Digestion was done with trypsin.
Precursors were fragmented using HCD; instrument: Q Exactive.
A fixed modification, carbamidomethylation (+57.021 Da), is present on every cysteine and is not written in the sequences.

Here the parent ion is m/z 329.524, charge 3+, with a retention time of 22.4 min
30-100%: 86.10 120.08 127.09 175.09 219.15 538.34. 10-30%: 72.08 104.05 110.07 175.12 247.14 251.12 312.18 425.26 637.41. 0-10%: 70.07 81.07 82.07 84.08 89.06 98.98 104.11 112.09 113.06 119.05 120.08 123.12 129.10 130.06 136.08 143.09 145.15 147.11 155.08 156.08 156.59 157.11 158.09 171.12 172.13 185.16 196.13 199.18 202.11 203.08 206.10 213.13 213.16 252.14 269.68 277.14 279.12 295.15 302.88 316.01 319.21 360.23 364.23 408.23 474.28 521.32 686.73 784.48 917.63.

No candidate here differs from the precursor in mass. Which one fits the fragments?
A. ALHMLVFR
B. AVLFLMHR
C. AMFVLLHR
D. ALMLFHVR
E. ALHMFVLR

C
Matched b and y fragment ions: 1 for A, 3 for B, 11 for C, 1 for D and 1 for E.

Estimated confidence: confident
Peak identities: imm V = 72.08, imm L/I = 86.10, imm M = 104.05, imm H = 110.07, imm R-NH3 = 112.09, imm F = 120.08, y2 2+ = 156.59, y1-H2O = 157.11, y1-NH3 = 158.09, a2 = 175.09, y1 = 175.12, int(VL-CO) = 185.16, b2 = 203.08, y3 2+ = 213.13, int(VL) = 213.16, int(FV-CO) = 219.15, int(FV) = 247.14, int(MF-CO) = 251.12, y4 2+ = 269.68, int(MF) = 279.12, y2-NH3 = 295.15, y2 = 312.18, y5 2+ = 319.21, int(FVL) = 360.23, int(LLH) = 364.23, y3-NH3 = 408.23, y3 = 425.26, y4-NH3 = 521.32, y4 = 538.34, y5 = 637.41, y6 = 784.48